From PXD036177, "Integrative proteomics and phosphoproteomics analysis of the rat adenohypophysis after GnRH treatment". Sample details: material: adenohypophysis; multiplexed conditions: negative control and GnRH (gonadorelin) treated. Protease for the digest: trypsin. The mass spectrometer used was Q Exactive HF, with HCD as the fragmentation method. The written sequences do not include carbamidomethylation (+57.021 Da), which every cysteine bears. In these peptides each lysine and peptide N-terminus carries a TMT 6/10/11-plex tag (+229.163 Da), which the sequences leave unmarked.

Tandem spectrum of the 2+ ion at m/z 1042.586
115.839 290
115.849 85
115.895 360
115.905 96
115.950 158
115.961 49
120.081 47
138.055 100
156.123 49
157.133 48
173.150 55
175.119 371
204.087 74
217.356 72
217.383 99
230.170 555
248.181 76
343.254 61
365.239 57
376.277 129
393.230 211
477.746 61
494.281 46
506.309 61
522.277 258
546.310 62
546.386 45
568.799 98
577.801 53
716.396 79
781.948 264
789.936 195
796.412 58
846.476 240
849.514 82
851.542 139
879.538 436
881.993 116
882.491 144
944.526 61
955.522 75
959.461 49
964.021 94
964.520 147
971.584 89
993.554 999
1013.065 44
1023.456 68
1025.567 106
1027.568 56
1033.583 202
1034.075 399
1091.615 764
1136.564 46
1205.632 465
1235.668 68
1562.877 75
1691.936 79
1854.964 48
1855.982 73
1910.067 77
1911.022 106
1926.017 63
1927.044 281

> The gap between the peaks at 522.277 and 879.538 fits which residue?
The two peaks differ by 357.261; this matches lysine (K) with a TMT 6/10/11-plex tag, residue mass 357.258.

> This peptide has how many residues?
14 amino acid residues.

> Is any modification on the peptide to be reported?
None.

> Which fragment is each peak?
- immonium F, 120.081
- y1, 175.119
- tag ion, 230.170
- a1, 365.239
- b1, 393.230
- a2, 494.281
- y4, 506.309
- b2, 522.277
- b9^2, 716.396
- y12^2, 781.948
- b10^2, 789.936
- b11^2, 846.476
- a3, 851.542
- b3, 879.538
- b12^2, 881.993
- b12^2 isotope, 882.491
- b13^2, 955.522
- y9, 993.554
- p-18^2, 1033.583
- p-17^2, 1034.075
- b5, 1091.615
- y11, 1205.632
- b7, 1235.668
- y12, 1562.877
- b11, 1691.936
- b13, 1910.067

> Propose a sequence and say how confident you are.
YEKPDGSPVFIAFR
Estimated probability: 99%